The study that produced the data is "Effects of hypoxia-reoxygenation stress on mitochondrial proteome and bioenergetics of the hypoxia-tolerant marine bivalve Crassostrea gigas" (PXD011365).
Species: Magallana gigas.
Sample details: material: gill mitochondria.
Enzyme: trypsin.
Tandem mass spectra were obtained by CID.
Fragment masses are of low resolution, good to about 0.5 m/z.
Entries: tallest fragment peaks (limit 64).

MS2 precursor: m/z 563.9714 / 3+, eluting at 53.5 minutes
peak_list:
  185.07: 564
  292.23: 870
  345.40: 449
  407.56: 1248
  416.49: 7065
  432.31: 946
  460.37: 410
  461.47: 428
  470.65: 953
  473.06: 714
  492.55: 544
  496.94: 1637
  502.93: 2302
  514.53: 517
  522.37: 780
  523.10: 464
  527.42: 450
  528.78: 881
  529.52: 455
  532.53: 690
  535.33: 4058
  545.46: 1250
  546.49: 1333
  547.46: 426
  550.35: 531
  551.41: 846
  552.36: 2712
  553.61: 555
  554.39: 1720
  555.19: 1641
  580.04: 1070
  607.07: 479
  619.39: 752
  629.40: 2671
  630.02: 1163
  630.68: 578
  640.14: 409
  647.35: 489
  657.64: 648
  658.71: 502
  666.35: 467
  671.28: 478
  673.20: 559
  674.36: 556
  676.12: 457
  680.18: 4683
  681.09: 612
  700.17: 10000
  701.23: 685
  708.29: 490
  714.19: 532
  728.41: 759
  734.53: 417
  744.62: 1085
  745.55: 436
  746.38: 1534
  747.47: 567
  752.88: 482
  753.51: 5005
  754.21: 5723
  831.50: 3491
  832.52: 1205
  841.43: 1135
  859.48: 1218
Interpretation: SPFTVDVLPDSASKVK
Match probability: 99%
PTMs: none | Elemental formula: C76H124N18O25 | Calculated monoisotopic mass: 1688.8985 Da | Error: -3.6 ppm | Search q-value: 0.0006 | Observed mass: 1688.892 Da | Stretches of unproven order: T4-D6, S11-A12, S13-K16
Peak annotations:
y4: 461.47
y6 +SA: 619.39
y7 +D: 734.53
y8 +P: 831.50
y8^2+: 416.49
y10^2+ +VL: 522.37
y13^2+ +TVD: 680.18
y14^2+ +F: 753.51
y14^3+: 502.93
y15^3+ +P: 535.33
b2 +SP: 185.07
b6: 647.35
b7 +V: 746.38
b8 +L: 859.48
y14-H2O^2+: 744.62
b7-H2O: 728.41
b8-H2O: 841.43
y11^2+ or b11^2+: 580.04
y12^2+ or b6-H2O: 629.40
b7 iso1: 747.47
y8 iso1: 832.52